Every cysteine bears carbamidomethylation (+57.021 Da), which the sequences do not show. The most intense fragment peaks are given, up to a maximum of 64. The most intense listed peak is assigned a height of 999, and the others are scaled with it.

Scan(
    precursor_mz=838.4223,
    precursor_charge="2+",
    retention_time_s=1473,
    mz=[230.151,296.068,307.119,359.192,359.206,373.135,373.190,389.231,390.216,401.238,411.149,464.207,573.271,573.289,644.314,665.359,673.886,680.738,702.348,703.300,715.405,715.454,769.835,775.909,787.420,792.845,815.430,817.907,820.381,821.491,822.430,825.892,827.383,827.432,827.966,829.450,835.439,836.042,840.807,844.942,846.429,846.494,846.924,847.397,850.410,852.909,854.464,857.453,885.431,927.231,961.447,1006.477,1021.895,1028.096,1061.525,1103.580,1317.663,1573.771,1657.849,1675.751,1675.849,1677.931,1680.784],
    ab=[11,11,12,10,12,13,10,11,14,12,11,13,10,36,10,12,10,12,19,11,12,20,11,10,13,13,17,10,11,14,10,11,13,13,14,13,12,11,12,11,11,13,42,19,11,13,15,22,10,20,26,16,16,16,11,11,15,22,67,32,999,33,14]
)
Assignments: [(715.405, "y6+"), (1317.663, "y11+"), (230.151, "b2+"), (359.192, "b3+"), (573.289, "b5+"), (961.447, "b8+"), (644.314, "b11++")]
Putative peptide: TKEVDEQMINVQNK
Match probability: 20%
Lower-ranked matches: TKEVDEQMLNVQNK - 20%
Neutral mass: 1674.830 Da

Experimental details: In terms of species, the sample is from Arabidopsis thaliana. Experimental condition: material: seedlings; time: 10 days; extract: anti-GFP immunoprecipitation. Peptides were generated by digestion with trypsin. The measurements used timsTOF Pro as the mass spectrometer and CID for fragmentation.